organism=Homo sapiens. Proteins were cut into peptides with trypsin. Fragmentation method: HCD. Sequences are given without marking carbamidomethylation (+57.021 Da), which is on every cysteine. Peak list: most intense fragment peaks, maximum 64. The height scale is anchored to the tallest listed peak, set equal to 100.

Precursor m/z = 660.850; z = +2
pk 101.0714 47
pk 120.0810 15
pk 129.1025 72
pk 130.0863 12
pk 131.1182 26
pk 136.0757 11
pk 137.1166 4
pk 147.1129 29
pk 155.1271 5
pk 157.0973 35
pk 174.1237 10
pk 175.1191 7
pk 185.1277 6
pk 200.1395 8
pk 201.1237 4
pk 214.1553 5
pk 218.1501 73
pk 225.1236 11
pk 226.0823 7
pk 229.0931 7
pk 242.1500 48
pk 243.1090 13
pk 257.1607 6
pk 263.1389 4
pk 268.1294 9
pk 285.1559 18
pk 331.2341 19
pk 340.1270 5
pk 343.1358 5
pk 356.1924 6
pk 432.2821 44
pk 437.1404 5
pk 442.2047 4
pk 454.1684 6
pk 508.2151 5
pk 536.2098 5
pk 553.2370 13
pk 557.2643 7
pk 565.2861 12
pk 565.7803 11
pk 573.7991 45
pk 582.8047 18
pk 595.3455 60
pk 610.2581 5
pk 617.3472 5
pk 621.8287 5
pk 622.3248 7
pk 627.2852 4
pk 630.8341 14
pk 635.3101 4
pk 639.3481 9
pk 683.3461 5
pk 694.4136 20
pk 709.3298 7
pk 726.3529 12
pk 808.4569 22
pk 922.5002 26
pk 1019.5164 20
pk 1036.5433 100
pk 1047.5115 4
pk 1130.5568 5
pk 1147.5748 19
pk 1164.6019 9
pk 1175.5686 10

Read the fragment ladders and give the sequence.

The 2+ precursor at m/z 660.850 corresponds to a neutral mass of 1319.685 Da.

We read the y series from the C-terminus, starting from water plus a proton (19.018):
y1 147.1129: +128.0951 = K
y2 218.1501: +71.0372 = A
y3 331.2341: +113.0840 = L/I
y4 432.2821: +101.0480 = T
y5 595.3455: +163.0634 = Y
y6 694.4136: +99.0681 = V
y7 808.4569: +114.0433 = N
y8 922.5002: +114.0433 = N
y9 1036.5433: +114.0431 = N
y10 1164.6019: +128.0586 = Q
Beyond the last y ion, up to the whole peptide (MH+): 156.09 = a gap that could be R, or G + V

The b series goes from the N-terminus, and its starting value is a proton (1.007):
b? 157.0973: +156.0900 = a gap that could be R, or G + V
b? 285.1559: +128.0586 = Q
b? 627.2852: +342.1293 = an unresolved gap
b? 726.3529: +99.0677 = V

So far the sequence reads (156.0900 Da)QNNNVYTLAK, with masses in place of the unread parts. Mass does not tell L from I, so L stands for either.

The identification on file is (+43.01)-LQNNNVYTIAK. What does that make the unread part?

The gap of 156.0900 is (+43.01)-L, calculated 156.090.
The peptide's calculated mass is 1319.683 Da.

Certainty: 99%
Interpreted peaks: 101.0714 Q immonium, 129.1025 a1, 130.0863 y1-NH3, 136.0757 Y immonium, 147.1129 y1, 157.0973 b1, 185.1277 internal IA, 200.1395 y2-H2O, 201.1237 y2-NH3, 218.1501 y2, 229.0931 internal NN, 243.1090 internal QN, 257.1607 a2, 263.1389 internal VY, 268.1294 b2-NH3, 285.1559 b2, 331.2341 y3, 343.1358 internal NNN, 432.2821 y4, 442.2047 internal NNNV, 573.7991 y10-H2O^2+, 582.8047 y10^2+, 595.3455 y5, 610.2581 b5-NH3, 627.2852 b5, 694.4136 y6, 709.3298 b6-NH3, 726.3529 b6, 808.4569 y7, 922.5002 y8, 1019.5164 y9-NH3, 1036.5433 y9, 1147.5748 y10-NH3, 1164.6019 y10